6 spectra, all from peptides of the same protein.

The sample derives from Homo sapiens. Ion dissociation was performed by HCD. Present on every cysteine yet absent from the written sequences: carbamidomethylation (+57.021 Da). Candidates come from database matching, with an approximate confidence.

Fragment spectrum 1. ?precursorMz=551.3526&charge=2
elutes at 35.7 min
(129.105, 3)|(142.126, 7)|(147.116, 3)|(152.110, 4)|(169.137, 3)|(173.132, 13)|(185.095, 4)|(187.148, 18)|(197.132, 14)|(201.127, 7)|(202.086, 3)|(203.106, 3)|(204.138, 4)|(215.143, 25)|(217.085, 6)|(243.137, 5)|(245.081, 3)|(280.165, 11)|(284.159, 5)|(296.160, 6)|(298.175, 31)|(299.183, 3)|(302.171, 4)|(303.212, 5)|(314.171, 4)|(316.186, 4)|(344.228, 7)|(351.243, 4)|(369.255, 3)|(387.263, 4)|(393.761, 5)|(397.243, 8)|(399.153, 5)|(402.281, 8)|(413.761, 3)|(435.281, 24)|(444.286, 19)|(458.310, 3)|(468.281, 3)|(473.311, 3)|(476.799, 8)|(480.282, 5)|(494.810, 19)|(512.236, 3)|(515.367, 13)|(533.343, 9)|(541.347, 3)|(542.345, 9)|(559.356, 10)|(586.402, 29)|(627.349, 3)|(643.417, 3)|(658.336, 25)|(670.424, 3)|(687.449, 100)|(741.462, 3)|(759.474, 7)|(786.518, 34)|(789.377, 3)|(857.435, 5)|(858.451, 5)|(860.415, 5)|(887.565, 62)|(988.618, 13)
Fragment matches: 284.159 is TTV-H2O internal, 298.175 is b3-H2O+, 302.171 is TTV internal, 303.212 is y2+, 316.186 is b3+, 344.228 is y6++, 393.761 is y7++, 397.243 is b4-H2O+, 402.281 is y3+, 435.281 is y8-H2O++, 444.286 is y8++, 494.810 is y9++, 515.367 is y4+, 542.345 is precursor-H2O++, 586.402 is y5+, 670.424 is y6-NH3+, 687.449 is y6+, 786.518 is y7+, 887.565 is y8+, 988.618 is y9+
Best hit: LTTVTALVRK [confident]

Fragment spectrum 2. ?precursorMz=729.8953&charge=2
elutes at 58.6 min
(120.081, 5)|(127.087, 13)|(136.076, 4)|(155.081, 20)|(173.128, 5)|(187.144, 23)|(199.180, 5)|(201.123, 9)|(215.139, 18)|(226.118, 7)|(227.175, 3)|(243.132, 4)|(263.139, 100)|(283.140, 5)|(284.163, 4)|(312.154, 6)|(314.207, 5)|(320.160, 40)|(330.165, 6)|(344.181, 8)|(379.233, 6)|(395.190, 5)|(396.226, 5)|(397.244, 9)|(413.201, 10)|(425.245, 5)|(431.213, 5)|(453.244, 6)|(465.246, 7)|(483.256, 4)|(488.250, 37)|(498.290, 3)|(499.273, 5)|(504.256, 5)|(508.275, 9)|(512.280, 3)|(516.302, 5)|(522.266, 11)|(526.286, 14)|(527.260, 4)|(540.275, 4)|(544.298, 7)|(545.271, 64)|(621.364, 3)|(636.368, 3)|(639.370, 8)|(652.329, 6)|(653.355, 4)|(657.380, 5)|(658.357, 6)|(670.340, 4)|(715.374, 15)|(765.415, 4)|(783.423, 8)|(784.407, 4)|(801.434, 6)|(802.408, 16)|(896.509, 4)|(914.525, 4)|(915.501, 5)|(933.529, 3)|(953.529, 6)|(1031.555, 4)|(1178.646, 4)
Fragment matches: 120.081 is imm F, 127.087 is GP-CO internal, 155.081 is GP internal, 173.128 is SL-CO internal, 187.144 is a2+, 199.180 is LL-CO internal, 201.123 is SL internal, 215.139 is b2+, 226.118 is GPA internal, 227.175 is LL internal, 243.132 is LE internal, 263.139 is y2+, 283.140 is GPAG internal, 312.154 is LES-H2O internal, 314.207 is SLL internal, 320.160 is y3+, 330.165 is LES internal, 344.181 is b3+, 413.201 is b4-H2O+, 431.213 is b4+, 488.250 is y5+, 516.302 is a5+, 526.286 is b5-H2O+, 544.298 is b5+, 545.271 is y6+, 639.370 is b6-H2O+, 657.380 is b6+, 658.357 is y7+, 715.374 is y8+, 783.423 is b8-H2O+, 801.434 is b8+, 802.408 is y9+, 896.509 is b9-H2O+, 914.525 is b9+, 915.501 is y10+, 953.529 is b10-H2O+, 1178.646 is b13-H2O+
Best hit: TLESLLSGLGPAGPF [confident]

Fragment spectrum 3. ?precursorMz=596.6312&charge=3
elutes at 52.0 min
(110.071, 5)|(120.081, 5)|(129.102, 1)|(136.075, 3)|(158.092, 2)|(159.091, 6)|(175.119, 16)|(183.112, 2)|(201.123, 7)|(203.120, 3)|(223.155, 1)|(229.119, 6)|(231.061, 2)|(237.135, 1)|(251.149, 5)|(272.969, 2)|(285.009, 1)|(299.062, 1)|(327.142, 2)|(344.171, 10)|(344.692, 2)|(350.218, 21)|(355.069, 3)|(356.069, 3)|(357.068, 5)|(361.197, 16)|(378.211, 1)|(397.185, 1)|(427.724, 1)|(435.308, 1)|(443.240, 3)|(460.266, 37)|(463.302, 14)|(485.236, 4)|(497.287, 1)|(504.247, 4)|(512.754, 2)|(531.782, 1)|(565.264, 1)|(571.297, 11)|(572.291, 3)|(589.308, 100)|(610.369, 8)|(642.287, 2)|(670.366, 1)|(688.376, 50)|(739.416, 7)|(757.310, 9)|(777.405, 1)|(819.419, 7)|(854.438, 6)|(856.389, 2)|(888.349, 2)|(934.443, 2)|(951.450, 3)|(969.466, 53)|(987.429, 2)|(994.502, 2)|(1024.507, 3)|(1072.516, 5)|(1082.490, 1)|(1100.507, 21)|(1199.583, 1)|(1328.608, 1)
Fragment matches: 110.071 is imm H, 120.081 is imm F, 158.092 is y1-NH3+, 159.091 is imm W, 175.119 is y1+, 201.123 is VE-CO internal, 223.155 is HL-CO internal, 229.119 is VE internal, 231.061 is DD internal, 237.135 is VH internal, 251.149 is HL internal, 344.171 is y2-NH3+, 344.692 is y5++, 350.218 is b3+, 361.197 is y2+, 427.724 is b7++, 435.308 is a4+, 443.240 is y3-NH3+, 460.266 is y3+, 463.302 is b4+, 485.236 is b8++, 497.287 is VHLF internal, 571.297 is y4-H2O+, 589.308 is y4+, 610.369 is b5+, 670.366 is y5-H2O+, 688.376 is y5+, 739.416 is b6+, 819.419 is y6+, 854.438 is b7+, 934.443 is y7+, 951.450 is b8-H2O+, 969.466 is b8+, 1072.516 is a9+, 1082.490 is b9-H2O+, 1100.507 is b9+, 1199.583 is b10+, 1328.608 is b11+
Best hit: IVHLFEDDMVEVWR [confident]

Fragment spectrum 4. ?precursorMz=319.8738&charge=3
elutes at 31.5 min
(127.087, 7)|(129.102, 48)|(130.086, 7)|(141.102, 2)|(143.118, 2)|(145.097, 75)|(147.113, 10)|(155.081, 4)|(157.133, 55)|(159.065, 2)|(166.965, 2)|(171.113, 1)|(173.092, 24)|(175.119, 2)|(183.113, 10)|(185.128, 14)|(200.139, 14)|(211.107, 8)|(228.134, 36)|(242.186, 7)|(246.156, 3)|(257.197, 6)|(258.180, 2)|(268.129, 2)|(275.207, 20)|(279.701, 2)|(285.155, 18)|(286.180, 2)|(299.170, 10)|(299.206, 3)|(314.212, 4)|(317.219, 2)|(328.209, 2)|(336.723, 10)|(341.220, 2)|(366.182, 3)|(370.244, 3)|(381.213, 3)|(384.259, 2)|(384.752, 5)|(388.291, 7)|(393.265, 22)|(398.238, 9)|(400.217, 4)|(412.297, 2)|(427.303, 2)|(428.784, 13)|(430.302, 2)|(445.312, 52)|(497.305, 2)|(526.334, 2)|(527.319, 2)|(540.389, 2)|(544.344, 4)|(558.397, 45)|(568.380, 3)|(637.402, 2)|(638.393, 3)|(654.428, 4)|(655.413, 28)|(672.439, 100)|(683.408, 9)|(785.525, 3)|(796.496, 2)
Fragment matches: 129.102 is y1-H2O+, 130.086 is y1-NH3+, 143.118 is LG-CO internal, 145.097 is a2+, 147.113 is y1+, 155.081 is b2-H2O+, 157.133 is AI-CO internal, 171.113 is LG internal, 173.092 is b2+, 185.128 is AI internal, 200.139 is IN-CO internal, 228.134 is IN internal, 242.186 is LK internal, 257.197 is y2-H2O+, 258.180 is a3+, 275.207 is y2+, 279.701 is y5++, 285.155 is NLG internal, 299.170 is AIN internal, 299.206 is GLK internal, 328.209 is y6-NH3++, 336.723 is y6++, 341.220 is INL internal, 384.752 is y7-NH3++, 388.291 is y3+, 393.265 is y7++, 398.238 is INLG internal, 400.217 is b4+, 427.303 is y4-H2O+, 428.784 is y8++, 445.312 is y4+, 558.397 is y5+, 655.413 is y6-NH3+, 672.439 is y6+, 683.408 is b7+, 785.525 is y7+
Best hit: TAINLGLKK [confident]

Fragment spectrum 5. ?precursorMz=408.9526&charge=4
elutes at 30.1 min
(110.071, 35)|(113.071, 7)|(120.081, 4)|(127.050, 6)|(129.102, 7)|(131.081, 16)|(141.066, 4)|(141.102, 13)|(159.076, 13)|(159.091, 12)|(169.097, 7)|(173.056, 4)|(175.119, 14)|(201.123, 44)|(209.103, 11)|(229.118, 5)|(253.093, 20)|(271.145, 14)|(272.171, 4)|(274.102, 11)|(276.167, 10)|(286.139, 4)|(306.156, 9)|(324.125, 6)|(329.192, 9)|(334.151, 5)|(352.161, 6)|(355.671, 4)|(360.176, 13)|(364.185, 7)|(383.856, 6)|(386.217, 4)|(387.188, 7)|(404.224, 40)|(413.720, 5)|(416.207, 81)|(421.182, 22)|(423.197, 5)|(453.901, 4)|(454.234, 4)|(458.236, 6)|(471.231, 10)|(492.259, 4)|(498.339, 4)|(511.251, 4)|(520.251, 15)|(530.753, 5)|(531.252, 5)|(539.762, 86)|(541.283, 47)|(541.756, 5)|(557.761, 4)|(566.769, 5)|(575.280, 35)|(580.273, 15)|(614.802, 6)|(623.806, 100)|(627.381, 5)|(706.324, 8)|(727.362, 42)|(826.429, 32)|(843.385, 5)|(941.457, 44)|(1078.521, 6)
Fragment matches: 110.071 is imm H, 131.081 is a2+, 141.066 is b2-H2O+, 141.102 is PA-CO internal, 159.076 is b2+, 159.091 is imm W, 169.097 is PA internal, 173.056 is GD internal, 175.119 is y1+, 201.123 is DI-CO internal, 209.103 is AH internal, 229.118 is DI internal, 253.093 is HD internal, 271.145 is y4++, 274.102 is b3+, 276.167 is y2+, 286.139 is GDI internal, 306.156 is PAH internal, 352.161 is HDV internal, 355.671 is y5-NH3++, 360.176 is y8+++, 364.185 is y5++, 383.856 is y9+++, 386.217 is y3-H2O+, 387.188 is b4+, 404.224 is y3+, 413.720 is y6++, 416.207 is y10+++, 421.182 is PAHD internal, 423.197 is AHDV internal, 453.901 is y11+++, 454.234 is y11+++ isotope, 471.231 is y7++, 511.251 is y13+++, 520.251 is PAHDV internal, 530.753 is y8-H2O++, 531.252 is y8-NH3++, 539.762 is y8++, 541.283 is y4+, 566.769 is y9-NH3++, 575.280 is y9++, 614.802 is y10-H2O++, 623.806 is y10++, 727.362 is y5+, 826.429 is y6+, 941.457 is y7+, 1078.521 is y8+
Best hit: TGDIPAHDVWHQTR [confident]

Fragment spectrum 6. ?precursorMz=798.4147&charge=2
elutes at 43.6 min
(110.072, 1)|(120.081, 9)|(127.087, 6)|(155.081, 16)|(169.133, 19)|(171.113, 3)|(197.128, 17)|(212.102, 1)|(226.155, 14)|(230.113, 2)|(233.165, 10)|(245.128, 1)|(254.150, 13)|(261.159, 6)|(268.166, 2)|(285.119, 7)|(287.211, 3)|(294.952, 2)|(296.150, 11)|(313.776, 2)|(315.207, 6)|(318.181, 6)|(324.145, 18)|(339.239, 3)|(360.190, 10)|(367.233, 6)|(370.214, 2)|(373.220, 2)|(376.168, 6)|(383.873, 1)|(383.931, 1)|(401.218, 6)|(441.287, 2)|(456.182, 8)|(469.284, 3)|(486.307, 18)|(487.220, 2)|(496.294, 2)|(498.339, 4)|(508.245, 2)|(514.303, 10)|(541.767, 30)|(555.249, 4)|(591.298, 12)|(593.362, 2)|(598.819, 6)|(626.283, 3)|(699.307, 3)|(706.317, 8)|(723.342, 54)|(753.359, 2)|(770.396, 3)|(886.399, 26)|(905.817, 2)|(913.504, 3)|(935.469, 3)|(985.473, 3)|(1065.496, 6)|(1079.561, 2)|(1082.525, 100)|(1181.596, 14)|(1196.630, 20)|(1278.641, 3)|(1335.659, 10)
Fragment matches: 110.072 is imm H, 120.081 is imm F, 127.087 is GP-CO internal, 155.081 is GP internal, 169.133 is PV-CO internal, 171.113 is LG internal, 197.128 is PV internal, 233.165 is a2+, 254.150 is GPV internal, 261.159 is b2+, 268.166 is LGP internal, 285.119 is y2+, 318.181 is b3+, 360.190 is PVY internal, 367.233 is LGPV internal, 456.182 is y4+, 486.307 is a5+, 496.294 is b5-H2O+, 514.303 is b5+, 541.767 is y10++, 555.249 is y5+, 591.298 is y11++, 626.283 is y6+, 706.317 is y7-NH3+, 723.342 is y7+, 886.399 is y8+, 985.473 is y9+, 1065.496 is y10-NH3+, 1082.525 is y10+, 1181.596 is y11+, 1278.641 is y12+, 1335.659 is y13+
Best hit: FLGPVPVYPAVGNHE [confident]

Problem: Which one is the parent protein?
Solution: Sphingomyelin phosphodiesterase (SMPD1, P17405).

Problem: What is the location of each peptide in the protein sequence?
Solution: TAINLGLKK (99-107), IVHLFEDDMVEVWR (136-149), TLESLLSGLGPAGPF (258-272), TGDIPAHDVWHQTR (278-291), LTTVTALVRK (298-307), FLGPVPVYPAVGNHE (308-322).

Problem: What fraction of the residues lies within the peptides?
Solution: 77 of the 631 residues, or 12%.